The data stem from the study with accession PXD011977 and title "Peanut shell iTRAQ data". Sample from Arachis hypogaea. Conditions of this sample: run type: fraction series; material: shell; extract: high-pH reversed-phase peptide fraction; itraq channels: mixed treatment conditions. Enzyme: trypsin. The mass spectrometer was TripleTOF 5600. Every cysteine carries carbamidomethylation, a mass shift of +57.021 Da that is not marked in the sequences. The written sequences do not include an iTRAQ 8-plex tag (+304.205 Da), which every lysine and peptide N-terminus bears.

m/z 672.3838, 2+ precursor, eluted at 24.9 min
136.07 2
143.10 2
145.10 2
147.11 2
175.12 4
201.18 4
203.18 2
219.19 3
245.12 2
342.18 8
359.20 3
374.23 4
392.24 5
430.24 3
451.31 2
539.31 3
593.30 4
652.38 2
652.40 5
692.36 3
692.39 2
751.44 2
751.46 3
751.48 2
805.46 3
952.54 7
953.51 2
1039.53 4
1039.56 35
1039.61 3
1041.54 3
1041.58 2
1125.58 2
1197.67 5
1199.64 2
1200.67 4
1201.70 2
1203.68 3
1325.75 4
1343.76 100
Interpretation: SFLVYAPSR - 99%
Precursor error: -1.6 ppm | Precursor neutral mass: 1342.753 Da | Stretches of unproven order: P7-S8
Peak assignments:
136.07  imm Y
175.12  y1
245.12  y2-17
342.18  y3-17
359.20  y3
392.24  b1
430.24  y4
539.31  b2
593.30  y5
652.40  b3
692.36  y6
751.46  b4
805.46  y7
952.54  y8
1343.76  parent